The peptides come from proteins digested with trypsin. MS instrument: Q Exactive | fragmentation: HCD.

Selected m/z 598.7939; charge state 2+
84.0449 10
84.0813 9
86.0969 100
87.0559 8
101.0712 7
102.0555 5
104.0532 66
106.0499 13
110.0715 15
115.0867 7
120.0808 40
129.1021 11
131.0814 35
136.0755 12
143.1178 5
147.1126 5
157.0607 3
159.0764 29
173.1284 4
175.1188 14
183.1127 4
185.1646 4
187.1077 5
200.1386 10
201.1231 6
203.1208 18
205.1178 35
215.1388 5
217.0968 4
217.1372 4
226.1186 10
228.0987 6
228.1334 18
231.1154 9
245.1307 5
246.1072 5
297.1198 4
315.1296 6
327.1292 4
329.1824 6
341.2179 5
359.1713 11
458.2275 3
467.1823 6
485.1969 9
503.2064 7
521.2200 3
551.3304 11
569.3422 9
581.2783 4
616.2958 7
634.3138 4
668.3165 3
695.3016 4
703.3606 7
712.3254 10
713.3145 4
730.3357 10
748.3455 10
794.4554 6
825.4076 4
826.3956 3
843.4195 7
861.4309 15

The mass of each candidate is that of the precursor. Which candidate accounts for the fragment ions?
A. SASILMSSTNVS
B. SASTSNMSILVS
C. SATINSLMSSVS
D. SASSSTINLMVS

Candidate D. Ion types: b and y; matched: 4 for A, 4 for B, 3 for C and 7 for D.

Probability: 99%
Matched peaks: imm L/I 86.0969, imm N 87.0559, imm M 104.0532, y1 106.0499, a2 131.0814, b2 159.0764, y2-H2O 187.1077, int. IN-CO 200.1386, int. MV-CO 203.1208, y2 205.1178, int. TI 215.1388, int. LM-CO 217.1372, b3-H2O 228.0987, int. IN 228.1334, int. MV 231.1154, int. LM 245.1307, b3 246.1072, b4-H2O 315.1296, int. TIN 329.1824, int. INL 341.2179, b6-H2O 503.2064, b6 521.2200, b7-H2O 616.2958, b8-H2O 730.3357, b8 748.3455, b9-H2O 843.4195, b9 861.4309